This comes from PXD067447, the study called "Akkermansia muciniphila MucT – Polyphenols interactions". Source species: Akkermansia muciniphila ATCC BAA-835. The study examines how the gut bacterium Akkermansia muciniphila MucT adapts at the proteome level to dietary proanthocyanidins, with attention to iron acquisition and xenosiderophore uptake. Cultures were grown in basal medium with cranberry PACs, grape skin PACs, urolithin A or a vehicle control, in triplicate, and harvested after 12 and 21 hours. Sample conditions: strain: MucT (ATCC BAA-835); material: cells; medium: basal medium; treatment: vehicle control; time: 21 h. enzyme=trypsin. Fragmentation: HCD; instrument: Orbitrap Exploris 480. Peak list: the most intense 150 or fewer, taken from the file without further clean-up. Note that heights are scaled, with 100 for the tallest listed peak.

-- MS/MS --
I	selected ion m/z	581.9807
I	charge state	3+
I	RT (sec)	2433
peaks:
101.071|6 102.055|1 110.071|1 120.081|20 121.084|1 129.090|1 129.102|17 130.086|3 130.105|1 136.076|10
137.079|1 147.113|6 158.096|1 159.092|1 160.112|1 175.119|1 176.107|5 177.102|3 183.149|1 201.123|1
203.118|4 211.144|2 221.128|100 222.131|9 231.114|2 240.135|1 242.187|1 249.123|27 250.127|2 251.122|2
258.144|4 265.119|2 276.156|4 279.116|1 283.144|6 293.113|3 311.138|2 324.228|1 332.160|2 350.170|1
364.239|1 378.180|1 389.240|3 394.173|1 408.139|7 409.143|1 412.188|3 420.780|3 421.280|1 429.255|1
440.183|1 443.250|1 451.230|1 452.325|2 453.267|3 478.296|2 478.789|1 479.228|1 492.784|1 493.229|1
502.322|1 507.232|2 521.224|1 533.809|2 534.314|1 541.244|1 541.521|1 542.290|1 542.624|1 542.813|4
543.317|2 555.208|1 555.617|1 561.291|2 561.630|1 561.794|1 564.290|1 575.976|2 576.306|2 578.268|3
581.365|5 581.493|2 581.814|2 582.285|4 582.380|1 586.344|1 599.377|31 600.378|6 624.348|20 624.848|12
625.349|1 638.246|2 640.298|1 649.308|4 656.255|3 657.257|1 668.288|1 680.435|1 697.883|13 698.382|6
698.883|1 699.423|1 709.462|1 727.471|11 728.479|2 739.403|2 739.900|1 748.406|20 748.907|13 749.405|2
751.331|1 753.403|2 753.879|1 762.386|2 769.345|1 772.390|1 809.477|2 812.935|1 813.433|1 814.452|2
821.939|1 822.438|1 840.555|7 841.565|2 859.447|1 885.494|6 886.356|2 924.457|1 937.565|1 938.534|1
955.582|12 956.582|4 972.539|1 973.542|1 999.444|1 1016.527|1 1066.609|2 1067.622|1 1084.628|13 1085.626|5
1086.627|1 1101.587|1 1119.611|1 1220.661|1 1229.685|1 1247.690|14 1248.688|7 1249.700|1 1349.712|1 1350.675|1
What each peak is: 147.113 = y1 +K, 276.156 = y2 +E, 389.240 = y3 +L, 502.322 = y4 +L, 599.377 = y5 +P, 727.471 = y6 +K, 364.239 = y6++, 840.555 = y7 +I, 420.780 = y7++, 955.582 = y8 +D, 478.296 = y8++, 1084.628 = y9 +E, 542.813 = y9++, 1247.690 = y10 +Y, 624.348 = y10++, 697.883 = y11++ +F, 748.406 = y12++ +T, 821.939 = y13++ +F, 249.123 = b2 +TF, 350.170 = b3 +T, 129.102 = y1-H2O, 130.086 = y1-NH3, 258.144 = y2-H2O, 709.462 = y6-H2O, 937.565 = y8-H2O, 1066.609 = y9-H2O, 533.809 = y9-H2O++, 1229.685 = y10-H2O, 739.403 = y12-H2O++, 812.935 = y13-H2O++, 231.114 = b2-H2O, 332.160 = b3-H2O, 479.228 = b4-H2O, 886.356 = b7-H2O, 999.444 = b8-H2O, 221.128 = a2, 575.976 = precursor-H2O+++, 576.306 = precursor-NH3+++, 183.149 = internal PL-CO, 211.144 = internal PL, 242.187 = internal IK, 265.119 = internal YE-CO, 283.144 = internal FY-CO, 293.113 = internal YE, 311.138 = internal FY, 324.228 = internal PLL, 394.173 = internal TFY-H2O, 408.139 = internal YED, 412.188 = internal TFY, 440.183 = internal FYE, 452.325 = internal IKPL, 521.224 = internal YEDI, 555.208 = internal FYED, 102.055 = immonium E, 120.081 = immonium F, 136.076 = immonium Y, 121.084 = immonium F isotope, 130.105 = y1-H2O isotope, 137.079 = immonium Y isotope, 222.131 = a2 isotope, 250.127 = b2 isotope, 409.143 = internal YED isotope, 421.280 = y7++ isotope, 534.314 = y9-H2O++ isotope, 543.317 = y9++ isotope, 600.378 = y5 isotope, 624.848 = y10++ isotope, 625.349 = y10++ 2nd isotope, 698.382 = y11++ isotope, 698.883 = y11++ 2nd isotope, 728.479 = y6 isotope, 739.900 = y12-H2O++ isotope, 748.907 = y12++ isotope, 749.405 = y12++ 2nd isotope, 813.433 = y13-H2O++ isotope, 822.438 = y13++ isotope, 841.565 = y7 isotope, 956.582 = y8 isotope, 1067.622 = y9-H2O isotope, 1085.626 = y9 isotope, 1086.627 = y9 2nd isotope, 1248.688 = y10 isotope, 1249.700 = y10 2nd isotope
Peptide matches:
#1 TFTFYEDIKPLLEK - 99%
Elemental formula: C84H126N16O24 | Monoisotopic mass: 1742.9131 Da | Precursor error: +4.1 ppm | Share of listed intensity explained: 81% | Protein: Multifunctional fusion protein (lpxC, B2UNL5) | Residues: 190-203 | Taxon: Akkermansia muciniphila | Observed mass: 1742.920 Da